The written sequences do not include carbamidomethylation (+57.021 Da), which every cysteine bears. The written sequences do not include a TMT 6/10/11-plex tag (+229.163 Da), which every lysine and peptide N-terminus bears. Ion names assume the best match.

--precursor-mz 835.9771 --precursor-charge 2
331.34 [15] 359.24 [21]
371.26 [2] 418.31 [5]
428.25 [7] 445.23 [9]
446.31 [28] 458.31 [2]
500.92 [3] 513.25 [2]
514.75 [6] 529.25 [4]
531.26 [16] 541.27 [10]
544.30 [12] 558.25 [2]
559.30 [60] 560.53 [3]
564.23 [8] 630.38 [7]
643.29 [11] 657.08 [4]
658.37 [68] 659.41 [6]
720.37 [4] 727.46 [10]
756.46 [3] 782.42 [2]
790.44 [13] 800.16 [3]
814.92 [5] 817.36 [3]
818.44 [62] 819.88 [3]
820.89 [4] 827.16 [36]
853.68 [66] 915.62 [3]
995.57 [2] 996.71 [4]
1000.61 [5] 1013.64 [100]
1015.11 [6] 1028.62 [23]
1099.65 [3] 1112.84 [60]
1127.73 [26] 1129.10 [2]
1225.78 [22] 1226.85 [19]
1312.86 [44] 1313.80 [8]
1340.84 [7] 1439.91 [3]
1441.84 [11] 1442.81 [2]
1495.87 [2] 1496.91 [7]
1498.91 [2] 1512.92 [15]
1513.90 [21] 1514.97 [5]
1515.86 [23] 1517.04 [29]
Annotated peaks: 331.34 is y3 or a1, 359.24 is b1, 418.31 is a2, 445.23 is y4, 446.31 is b2, 531.26 is a3, 541.27 is b3-H2O, 544.30 is y5, 559.30 is b3, 630.38 is a4, 643.29 is y6, 657.08 is y12^2, 658.37 is b4, 659.41 is b4 13C, 756.46 is y7, 790.44 is a5, 818.44 is b5, 827.16 is precursor-H2O^2, 853.68 is y8, 915.62 is b6, 995.57 is y9-H2O, 996.71 is y9-NH3, 1000.61 is a7, 1013.64 is y9, 1028.62 is b7, 1099.65 is a8, 1112.84 is y10, 1127.73 is b8, 1225.78 is y11, 1312.86 is y12, 1313.80 is y12 13C, 1340.84 is b10, 1439.91 is b11, 1496.91 is b12
Candidate: ESLVCPIVVNVGR (confidence 99%)
Chemical formula: C70[13C]4H128N19[15N]O21S
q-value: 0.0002
Protein's organism: Paratrimastix pyriformis

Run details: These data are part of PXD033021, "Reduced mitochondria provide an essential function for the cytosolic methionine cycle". Sample: Paratrimastix pyriformis. Proteins were cut into peptides with trypsin. Instrument: Orbitrap Fusion, CID. Fragments were measured at unit resolution, so match them within 0.5 m/z.